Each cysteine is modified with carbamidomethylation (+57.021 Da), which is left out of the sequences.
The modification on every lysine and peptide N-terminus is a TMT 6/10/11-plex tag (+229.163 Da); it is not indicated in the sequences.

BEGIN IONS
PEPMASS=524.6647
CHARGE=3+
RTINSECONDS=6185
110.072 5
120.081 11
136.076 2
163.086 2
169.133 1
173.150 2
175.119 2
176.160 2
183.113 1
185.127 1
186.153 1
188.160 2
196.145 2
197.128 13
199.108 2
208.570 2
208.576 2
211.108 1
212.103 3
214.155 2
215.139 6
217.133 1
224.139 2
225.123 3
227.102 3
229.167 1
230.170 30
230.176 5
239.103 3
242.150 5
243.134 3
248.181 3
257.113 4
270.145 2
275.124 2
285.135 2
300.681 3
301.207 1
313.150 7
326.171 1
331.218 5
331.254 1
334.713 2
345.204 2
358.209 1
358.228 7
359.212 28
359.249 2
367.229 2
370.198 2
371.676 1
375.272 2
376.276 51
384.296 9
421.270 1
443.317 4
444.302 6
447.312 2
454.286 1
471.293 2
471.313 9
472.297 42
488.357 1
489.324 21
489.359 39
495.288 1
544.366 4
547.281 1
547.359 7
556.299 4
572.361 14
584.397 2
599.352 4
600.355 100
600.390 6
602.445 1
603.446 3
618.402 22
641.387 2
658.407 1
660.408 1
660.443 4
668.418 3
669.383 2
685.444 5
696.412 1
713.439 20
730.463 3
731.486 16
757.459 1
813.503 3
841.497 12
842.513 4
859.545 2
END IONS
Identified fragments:
376.276,y1 +K
489.359,y2 +L
618.402,y3 +E
731.486,y4 +L
859.545,y5 +Q
359.212,b1 +E
472.297,b2 +L
600.355,b3 +Q
713.439,b4 +I
841.497,b5 +Q
359.249,y1-17
600.390,y3-18
842.513,y5-17
421.270,y5-18^2
454.286,b2-18
696.412,b4-17
331.218,a1
444.302,a2
572.361,a3
685.444,a4
813.503,a5
214.155,internal LQ-28
215.139,internal LE-28
225.123,internal LE-18
242.150,internal LQ
243.134,internal LE
230.170,tag ion
Proposed peptide: ELQIQLELK, very strong, 99%
Precursor error: +1.4 ppm | Matched intensity: 67% | Bonds covered: 8 of 8 | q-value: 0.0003 | Protein match: Golgin subfamily A member 4 (GOLGA4, Q13439) | Residues: 1462-1470

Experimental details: organism=Homo sapiens. Conditions of this sample: run type: fraction series; material: cells; fraction: 5. Protease for the digest: trypsin. Fragment spectra were generated by HCD and measured on Q Exactive HF.